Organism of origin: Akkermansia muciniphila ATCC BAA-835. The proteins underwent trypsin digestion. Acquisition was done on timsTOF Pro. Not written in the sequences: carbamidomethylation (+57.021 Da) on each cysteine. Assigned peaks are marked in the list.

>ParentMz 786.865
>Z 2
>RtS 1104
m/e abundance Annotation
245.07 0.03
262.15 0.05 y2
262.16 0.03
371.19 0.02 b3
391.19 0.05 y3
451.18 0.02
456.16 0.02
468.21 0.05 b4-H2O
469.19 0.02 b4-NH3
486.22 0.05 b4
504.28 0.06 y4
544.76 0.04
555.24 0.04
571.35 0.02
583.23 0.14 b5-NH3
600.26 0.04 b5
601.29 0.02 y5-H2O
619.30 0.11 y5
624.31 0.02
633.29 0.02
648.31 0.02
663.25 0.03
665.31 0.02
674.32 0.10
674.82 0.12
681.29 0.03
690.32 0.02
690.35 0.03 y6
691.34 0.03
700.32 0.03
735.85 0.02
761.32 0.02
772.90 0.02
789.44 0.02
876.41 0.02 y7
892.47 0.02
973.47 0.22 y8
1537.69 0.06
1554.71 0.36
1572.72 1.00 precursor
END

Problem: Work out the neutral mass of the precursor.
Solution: 1571.715 Da, calculated as (m/z − 1.00728) × 2.

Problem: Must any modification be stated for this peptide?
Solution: No modifications to list.

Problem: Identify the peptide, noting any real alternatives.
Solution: QLEDNPWADIESR
ID confidence: 99%

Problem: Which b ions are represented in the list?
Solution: b3, b4 and b5.

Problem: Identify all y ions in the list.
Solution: y2, y3, y4, y5, y6, y7 and y8.

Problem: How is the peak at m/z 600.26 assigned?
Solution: m/z 600.26 is assigned as b5, that is, the first 5 residues (QLEDN), charge 1+.